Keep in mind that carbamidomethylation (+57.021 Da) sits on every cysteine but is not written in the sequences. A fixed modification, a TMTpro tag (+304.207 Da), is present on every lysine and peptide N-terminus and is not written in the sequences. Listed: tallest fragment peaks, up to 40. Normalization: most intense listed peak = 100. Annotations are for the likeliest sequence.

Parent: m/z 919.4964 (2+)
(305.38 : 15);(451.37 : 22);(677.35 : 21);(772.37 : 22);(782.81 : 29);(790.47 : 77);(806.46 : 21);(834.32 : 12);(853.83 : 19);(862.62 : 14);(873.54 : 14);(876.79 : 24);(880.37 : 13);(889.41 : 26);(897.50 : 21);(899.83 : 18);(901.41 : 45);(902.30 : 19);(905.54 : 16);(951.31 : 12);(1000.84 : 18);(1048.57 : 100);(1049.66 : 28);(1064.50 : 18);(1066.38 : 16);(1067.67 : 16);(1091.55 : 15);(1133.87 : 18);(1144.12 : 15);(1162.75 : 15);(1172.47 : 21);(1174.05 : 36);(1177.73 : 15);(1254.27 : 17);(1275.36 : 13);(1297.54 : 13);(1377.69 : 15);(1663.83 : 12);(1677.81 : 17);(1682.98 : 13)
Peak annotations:
ion	m/z
y8	901.41
y8(2+)	451.37
y9 +F	1048.57
y12 +DVD	1377.69
b4	790.47
b6 +FE	1066.38
b11(2+)	782.81
b12 +V	1663.83
y7 or b4-H2O	772.37
y8 13C	902.30
y9 13C	1049.66
Rank 1: RDVDFEAIWGAVR, 99%
Mods: only the fixed ones
Calculated monoisotopic mass: 1836.9807 Da
Precursor error: -1.3 ppm
Intensity explained: 43%
Backbone bonds with an ion: 6 of 12
Measured neutral mass: 1836.978 Da
Stretches of unproven order: D2-D4, A7-A11

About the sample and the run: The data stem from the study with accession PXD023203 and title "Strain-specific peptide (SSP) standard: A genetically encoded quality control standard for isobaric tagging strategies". The sample was obtained from Mus musculus. The sample: material: liver; mixed channels: liver from 8 mouse strains (129S1/SvImJ, A/J, C57BL/6J, CAST/EiJ, NOD/ShiLtJ, NZO/HlLtJ, PWK/PhJ, WSB/EiJ). The peptides result from digestion with trypsin. Data were collected with CID fragmentation on Orbitrap Eclipse. Expect fragment mass errors of up to 0.5 m/z.